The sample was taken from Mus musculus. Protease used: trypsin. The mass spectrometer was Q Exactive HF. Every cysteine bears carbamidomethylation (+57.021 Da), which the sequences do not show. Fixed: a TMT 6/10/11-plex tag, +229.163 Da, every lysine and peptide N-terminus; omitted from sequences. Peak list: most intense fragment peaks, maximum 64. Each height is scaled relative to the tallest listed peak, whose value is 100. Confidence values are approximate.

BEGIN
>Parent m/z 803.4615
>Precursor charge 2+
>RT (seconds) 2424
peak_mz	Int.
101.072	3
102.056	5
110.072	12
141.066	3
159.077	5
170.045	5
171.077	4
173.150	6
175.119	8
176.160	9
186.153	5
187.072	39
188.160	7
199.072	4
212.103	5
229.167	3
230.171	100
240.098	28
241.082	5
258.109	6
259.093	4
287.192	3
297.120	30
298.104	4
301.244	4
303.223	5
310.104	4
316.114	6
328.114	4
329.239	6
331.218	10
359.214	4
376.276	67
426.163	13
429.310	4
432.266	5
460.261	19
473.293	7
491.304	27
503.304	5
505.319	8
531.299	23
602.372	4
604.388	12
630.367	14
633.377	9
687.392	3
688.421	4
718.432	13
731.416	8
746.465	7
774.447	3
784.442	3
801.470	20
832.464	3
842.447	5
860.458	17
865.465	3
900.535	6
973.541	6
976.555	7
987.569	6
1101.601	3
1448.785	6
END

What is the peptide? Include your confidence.
TEAVTEIQEK (very strong, 99%)

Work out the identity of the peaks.
230.171 intact tag
376.276 y1
531.299 b3
460.261 b2
860.458 b6
630.367 b4
331.218 b1
633.377 y3
505.319 y2
731.416 b5
746.465 y4
976.555 y6
973.541 b7
303.223 a1
432.266 a2
503.304 a3
842.447 b6-H2O
102.056 immonium E
602.372 a4
832.464 a6
1101.601 b8
101.072 immonium Q

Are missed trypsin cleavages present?
No.